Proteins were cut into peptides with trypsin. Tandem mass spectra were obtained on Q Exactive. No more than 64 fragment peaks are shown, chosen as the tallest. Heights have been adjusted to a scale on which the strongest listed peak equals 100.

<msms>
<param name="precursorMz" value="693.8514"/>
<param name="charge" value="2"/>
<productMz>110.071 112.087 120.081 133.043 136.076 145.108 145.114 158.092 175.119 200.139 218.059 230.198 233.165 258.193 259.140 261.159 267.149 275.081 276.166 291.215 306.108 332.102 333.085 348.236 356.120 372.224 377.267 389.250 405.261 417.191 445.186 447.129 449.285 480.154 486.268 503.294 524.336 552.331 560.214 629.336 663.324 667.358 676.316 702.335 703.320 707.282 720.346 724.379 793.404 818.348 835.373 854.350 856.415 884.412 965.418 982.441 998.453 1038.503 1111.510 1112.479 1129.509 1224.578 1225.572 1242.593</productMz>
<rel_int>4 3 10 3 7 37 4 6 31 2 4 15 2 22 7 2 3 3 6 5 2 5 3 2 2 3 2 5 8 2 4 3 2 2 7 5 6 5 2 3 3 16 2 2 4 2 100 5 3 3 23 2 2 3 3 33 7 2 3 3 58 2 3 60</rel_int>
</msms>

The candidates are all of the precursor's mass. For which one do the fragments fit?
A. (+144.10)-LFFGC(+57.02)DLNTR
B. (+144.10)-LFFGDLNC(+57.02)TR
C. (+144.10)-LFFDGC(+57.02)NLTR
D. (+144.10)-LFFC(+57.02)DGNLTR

C fits best. Counting the matched b and y ions gives 10 for A, 10 for B, 16 for C and 12 for D.

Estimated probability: 99%
Peak annotations: {"112.087": "immonium R-NH3", "120.081": "immonium F", "133.043": "immonium C(cam)", "145.108": "whole tag", "158.092": "y1-NH3", "175.119": "y1", "218.059": "int GC(+57.02)", "230.198": "a1", "258.193": "b1", "259.140": "y2-NH3", "275.081": "int C(+57.02)N", "276.166": "y2", "332.102": "int GC(+57.02)N", "333.085": "int DGC(+57.02)", "372.224": "y3-NH3", "377.267": "a2", "389.250": "y3", "405.261": "b2", "445.186": "int GC(+57.02)NL", "447.129": "int DGC(+57.02)N", "480.154": "int FDGC(+57.02)", "486.268": "y4-NH3", "503.294": "y4", "524.336": "a3", "552.331": "b3", "663.324": "y5", "667.358": "b4", "702.335": "y6-H2O", "703.320": "y6-NH3", "720.346": "y6", "724.379": "b5", "818.348": "y7-NH3", "835.373": "y7", "856.415": "a6", "884.412": "b6", "965.418": "y8-NH3", "982.441": "y8", "998.453": "b7", "1112.479": "y9-NH3", "1129.509": "y9"}